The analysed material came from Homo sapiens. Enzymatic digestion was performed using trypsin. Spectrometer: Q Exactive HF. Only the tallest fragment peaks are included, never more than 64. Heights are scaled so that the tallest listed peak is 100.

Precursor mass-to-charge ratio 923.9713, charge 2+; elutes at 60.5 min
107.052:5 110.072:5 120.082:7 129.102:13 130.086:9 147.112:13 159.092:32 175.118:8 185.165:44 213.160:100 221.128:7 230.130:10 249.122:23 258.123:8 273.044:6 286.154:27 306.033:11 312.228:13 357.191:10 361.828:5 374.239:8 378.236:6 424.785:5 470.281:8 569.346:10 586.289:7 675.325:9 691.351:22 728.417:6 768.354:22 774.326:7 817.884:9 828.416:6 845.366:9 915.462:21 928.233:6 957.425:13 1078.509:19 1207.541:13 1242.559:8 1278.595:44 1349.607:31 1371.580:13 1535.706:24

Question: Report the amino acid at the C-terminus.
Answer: The residue is lysine (K).

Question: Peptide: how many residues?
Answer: Length: 15 residues.

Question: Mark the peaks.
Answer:
- 110.072: H immonium
- 129.102: y1-H2O
- 130.086: y1-NH3
- 147.112: y1
- 159.092: W immonium
- 185.165: a2
- 213.160: b2
- 230.130: int WA-CO
- 258.123: int WA
- 286.154: int VW
- 312.228: b3
- 357.191: int VWA
- 374.239: y3
- 569.346: b5
- 675.325: y11²⁺
- 691.351: y5
- 768.354: y12²⁺
- 817.884: y13²⁺
- 828.416: y6
- 915.462: y7
- 1078.509: y8
- 1207.541: y9
- 1278.595: y10
- 1349.607: y11
- 1535.706: y12

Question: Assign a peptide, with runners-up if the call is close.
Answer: VLVWAAEYSHWMNIK 0.99

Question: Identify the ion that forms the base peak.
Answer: m/z 213.160 is identified as b2, representing the first 2 residues (VL), charge 1+.

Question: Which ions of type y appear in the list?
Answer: y1, y3, y5, y6, y7, y8, y9, y10, y11, y12 and y13.

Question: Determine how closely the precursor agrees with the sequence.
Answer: By calculation the m/z is 923.9691, which means an error of +2.4 ppm.

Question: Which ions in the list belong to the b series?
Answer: b2, b3 and b5.